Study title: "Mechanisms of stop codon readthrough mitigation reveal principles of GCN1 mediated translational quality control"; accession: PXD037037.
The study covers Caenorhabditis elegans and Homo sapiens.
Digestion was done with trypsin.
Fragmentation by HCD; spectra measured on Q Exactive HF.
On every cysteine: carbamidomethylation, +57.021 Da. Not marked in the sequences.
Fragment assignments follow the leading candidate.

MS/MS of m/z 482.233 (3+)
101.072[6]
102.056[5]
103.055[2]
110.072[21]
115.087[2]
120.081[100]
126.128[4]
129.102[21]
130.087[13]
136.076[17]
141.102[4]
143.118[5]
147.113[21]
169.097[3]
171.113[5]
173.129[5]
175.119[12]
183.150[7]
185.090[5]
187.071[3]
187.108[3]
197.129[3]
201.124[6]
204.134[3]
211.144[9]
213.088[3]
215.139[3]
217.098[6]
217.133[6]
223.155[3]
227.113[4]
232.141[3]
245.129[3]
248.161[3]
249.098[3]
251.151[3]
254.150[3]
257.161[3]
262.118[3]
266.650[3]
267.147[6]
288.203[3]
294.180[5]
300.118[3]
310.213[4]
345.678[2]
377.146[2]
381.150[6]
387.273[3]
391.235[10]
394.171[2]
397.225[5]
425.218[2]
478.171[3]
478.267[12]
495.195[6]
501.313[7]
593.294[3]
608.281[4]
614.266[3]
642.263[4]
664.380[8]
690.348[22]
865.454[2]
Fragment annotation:
147.113: y1 +K
294.180: y2 +F
391.235: y3 +P
478.267: y4 +S
593.294: y5 +D
690.348: y6 +P
345.678: y6(2+)
262.118: b2 +FN
377.146: b3 +D
642.263: b5 +QH
129.102: y1-H2O
130.087: y1-NH3
614.266: a5
183.150: int IP-CO
185.090: int SP
211.144: int IP
213.088: int PD
217.133: int PF-CO
223.155: int HI-CO
245.129: int PF
251.151: int HI
300.118: int PDS
381.150: int DQH
495.195: int NDQH
101.072: immonium Q
110.072: immonium H
120.081: immonium F
Best hit: FNDQHIPDSPFK
Est. probability: 99%
Modifications: none | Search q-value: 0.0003 | Measured neutral mass: 1443.677 Da | Residues whose order the peaks leave open: F1-N2, Q4-H5